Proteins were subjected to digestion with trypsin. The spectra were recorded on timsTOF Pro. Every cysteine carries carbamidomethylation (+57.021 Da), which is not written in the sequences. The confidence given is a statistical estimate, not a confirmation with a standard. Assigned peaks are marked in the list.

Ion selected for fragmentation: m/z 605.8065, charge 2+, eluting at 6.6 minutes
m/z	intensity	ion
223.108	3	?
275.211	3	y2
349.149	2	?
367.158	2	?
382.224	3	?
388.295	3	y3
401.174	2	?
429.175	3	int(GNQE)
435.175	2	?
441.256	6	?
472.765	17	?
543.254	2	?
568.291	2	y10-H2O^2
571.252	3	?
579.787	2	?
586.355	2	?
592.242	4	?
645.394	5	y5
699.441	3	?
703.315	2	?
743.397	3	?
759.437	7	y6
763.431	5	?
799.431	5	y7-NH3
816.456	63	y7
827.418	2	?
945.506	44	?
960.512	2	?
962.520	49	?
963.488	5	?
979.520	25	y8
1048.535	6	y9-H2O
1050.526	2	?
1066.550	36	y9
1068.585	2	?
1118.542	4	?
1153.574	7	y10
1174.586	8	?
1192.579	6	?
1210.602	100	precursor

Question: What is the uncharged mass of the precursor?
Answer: 1209.598 Da, which is the difference m/z − 1.00728 multiplied by 2.

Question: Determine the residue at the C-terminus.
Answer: Residue: lysine (K).

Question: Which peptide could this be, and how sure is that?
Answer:
* GSSYGNQELKK [0.99]